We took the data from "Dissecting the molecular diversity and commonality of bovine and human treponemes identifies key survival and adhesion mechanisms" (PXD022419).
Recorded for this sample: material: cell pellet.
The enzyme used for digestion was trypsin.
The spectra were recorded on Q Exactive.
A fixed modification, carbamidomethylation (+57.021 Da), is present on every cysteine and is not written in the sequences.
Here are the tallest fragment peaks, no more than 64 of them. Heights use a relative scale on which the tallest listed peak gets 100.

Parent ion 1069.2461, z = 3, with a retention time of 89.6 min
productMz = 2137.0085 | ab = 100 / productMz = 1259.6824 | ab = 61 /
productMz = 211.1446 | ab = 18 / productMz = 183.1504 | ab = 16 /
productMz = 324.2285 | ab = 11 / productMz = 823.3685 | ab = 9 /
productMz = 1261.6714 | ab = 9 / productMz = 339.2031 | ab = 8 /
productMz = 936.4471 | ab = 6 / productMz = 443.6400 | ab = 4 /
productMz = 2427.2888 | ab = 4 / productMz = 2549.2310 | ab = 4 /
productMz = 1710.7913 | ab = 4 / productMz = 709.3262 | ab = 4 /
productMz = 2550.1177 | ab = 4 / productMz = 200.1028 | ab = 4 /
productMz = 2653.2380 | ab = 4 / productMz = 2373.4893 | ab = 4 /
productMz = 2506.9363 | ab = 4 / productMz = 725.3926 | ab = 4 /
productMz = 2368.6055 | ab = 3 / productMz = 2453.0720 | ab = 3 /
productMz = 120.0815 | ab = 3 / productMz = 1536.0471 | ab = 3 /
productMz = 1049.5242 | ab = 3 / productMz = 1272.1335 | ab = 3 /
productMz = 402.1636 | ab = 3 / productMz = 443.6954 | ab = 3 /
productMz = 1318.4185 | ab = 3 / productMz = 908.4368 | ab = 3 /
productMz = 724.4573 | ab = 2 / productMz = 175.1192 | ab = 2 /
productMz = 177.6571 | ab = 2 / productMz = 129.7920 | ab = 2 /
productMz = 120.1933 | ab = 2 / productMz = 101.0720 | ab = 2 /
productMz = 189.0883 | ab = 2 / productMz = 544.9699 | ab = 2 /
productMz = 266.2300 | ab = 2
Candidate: LNEEPLQTLAPLIAQSDIPILLNSNGEFR
Confidence: 0.60
Other possibilities: something else (0.40)
Neutral mass: 3204.716 Da
Peaks accounted for: 1259.6824 y11, 324.2285 internal-PLI, 823.3685 y7, 339.2031 internal-PLQ, 936.4471 y8, 709.3262 y6, 120.0815 immonium F, 1049.5242 y9, 402.1636 internal-AQSD, 908.4368 b8-NH3, 175.1192 y1, 101.0720 immonium Q